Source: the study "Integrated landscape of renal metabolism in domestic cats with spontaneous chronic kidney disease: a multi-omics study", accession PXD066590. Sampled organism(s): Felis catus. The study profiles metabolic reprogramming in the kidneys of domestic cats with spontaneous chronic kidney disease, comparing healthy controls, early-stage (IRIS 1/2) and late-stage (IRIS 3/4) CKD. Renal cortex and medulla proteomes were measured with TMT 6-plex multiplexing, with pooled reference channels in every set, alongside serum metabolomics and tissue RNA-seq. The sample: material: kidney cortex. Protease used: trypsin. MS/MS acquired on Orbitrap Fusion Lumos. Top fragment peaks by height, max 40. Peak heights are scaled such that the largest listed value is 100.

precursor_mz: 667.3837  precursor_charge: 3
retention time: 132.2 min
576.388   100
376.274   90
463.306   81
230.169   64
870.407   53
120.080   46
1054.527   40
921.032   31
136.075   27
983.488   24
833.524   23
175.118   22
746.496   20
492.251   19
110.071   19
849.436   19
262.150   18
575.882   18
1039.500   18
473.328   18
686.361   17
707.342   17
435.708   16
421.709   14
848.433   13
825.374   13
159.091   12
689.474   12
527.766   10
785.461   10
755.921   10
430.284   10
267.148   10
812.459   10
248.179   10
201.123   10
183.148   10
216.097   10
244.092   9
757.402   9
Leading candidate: VAGHDINYLALSGILSK[TMT6plex]
Est. probability: 0.99
Chemical formula: C88[13C]4H151N22[15N]O26
Calculated monoisotopic mass: 1999.1305 Da
Error: -0.6 ppm
Share of listed intensity explained: 64%
Bonds covered: 10 of 16
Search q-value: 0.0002
Protein: Alpha-methylacyl-CoA racemase (SLC45A2, A0ABI7Y157)
Residues: 119-135
Organism: Felis catus
Measured neutral mass: 1999.129 Da
Order not shown by the fragments: V1-N7
Interpreted peaks: y1+ = 376.274, y2+ = 463.306, y3+ = 576.388, y4+ = 689.474, y5+ = 746.496, y6+ = 833.524, b7+ = 707.342, b8+ = 870.407, b8++ = 435.708, b9+ = 983.488, b9++ = 492.251, b10+ = 1054.527, b10++ = 527.766, int. LS = 201.123, imm H = 110.071, imm Y = 136.075, cleaved tag = 230.169